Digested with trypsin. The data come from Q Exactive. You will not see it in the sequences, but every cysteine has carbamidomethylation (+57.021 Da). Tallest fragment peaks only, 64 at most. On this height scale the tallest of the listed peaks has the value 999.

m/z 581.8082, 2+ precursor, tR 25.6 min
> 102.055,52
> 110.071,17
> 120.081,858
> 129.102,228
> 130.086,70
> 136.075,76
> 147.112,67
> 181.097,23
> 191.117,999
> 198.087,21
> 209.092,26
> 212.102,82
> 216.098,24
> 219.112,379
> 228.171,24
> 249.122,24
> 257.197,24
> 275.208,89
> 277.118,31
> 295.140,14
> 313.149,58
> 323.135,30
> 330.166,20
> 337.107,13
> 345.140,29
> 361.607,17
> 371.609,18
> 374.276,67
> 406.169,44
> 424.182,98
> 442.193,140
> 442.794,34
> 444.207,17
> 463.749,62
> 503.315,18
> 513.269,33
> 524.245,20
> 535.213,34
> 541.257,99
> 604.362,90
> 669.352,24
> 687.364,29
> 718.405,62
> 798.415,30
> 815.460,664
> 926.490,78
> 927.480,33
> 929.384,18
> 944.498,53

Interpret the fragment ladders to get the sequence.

Precursor m/z 581.8082 at 2+ works out to 1161.602 Da neutral mass.

y-ion series, C-terminus onward, starting at 19.018 (water plus a proton):
y1 147.112: +128.094 = K
y2 275.208: +128.096 = K
y3 374.276: +99.068 = V
y4 503.315: +129.039 = E
y5 604.362: +101.047 = T
y6 718.405: +114.043 = N
y7 815.460: +97.055 = P
y8 944.498: +129.038 = E
Delta mass, final y ion to intact peptide (MH+): 218.11 = a gap, perhaps A + F

Together the steps give <gap 218.11>EPNTEVKK, with each open stretch written as its mass.

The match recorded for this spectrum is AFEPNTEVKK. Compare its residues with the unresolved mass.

AF weighs 218.106, for the gap of 218.11.
The whole peptide comes to 1161.603 Da, against 1161.602 measured.

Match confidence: 0.99
Interpreted peaks: imm. E at 102.055; imm. F at 120.081; y1-H2O at 129.102; y1-NH3 at 130.086; y1 at 147.112; a2 at 191.117; internal NT-H2O at 198.087; internal PN at 212.102; internal NT at 216.098; b2 at 219.112; internal VK at 228.171; internal FE-CO at 249.122; y2-H2O at 257.197; y2 at 275.208; internal FE at 277.118; internal PNT-H2O at 295.140; internal PNT at 313.149; internal TEV at 330.166; internal NTE at 345.140; y3 at 374.276; internal EPNT at 442.193; internal NTEV at 444.207; y8-H2O(2+) at 463.749; y4 at 503.315; internal PNTEV at 541.257; y5 at 604.362; internal PNTEVK at 669.352; y6 at 718.405; y7 at 815.460; y8-H2O at 926.490; y8-NH3 at 927.480; y8 at 944.498